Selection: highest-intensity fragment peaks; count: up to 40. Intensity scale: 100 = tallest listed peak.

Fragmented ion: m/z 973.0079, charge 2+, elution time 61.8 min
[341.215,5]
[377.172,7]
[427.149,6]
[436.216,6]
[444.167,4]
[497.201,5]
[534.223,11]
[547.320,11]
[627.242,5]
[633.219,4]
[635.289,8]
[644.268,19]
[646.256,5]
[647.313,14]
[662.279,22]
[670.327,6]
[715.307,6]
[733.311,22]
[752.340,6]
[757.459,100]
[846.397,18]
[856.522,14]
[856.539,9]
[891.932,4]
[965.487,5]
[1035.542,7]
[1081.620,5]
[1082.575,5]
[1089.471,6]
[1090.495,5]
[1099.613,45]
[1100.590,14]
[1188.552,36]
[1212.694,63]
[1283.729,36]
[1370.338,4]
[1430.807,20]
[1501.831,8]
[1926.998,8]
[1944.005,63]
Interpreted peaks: 547.320 y5 | 757.459 y7 +PL | 856.522 y8 +V | 1099.613 y10 +QD | 1212.694 y11 +L | 1283.729 y12 +A | 1430.807 y13 +F | 1501.831 y14 +A | 444.167 b4 | 662.279 b6 +AF | 733.311 b7 +A | 846.397 b8 +L | 1089.471 b10 +QD | 1188.552 b11 +V | 1081.620 y10-H2O | 1082.575 y10-NH3 | 427.149 b4-NH3 | 497.201 b5-H2O | 644.268 b6-H2O | 715.307 b7-H2O
Putative IDs:
1. AQDEAFALQDVPLSSVVR, probability 0.90
Share of listed intensity explained: 70%

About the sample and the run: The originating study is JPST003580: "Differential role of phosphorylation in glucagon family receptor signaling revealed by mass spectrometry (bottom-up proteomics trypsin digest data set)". Source organism: Homo sapiens. Recorded for this sample: strain: FreeStyle 293-F; material: cells; treatment: glucagon (1-29); dose: 1 µM; time: 10 min. Proteins were proteolysed with trypsin.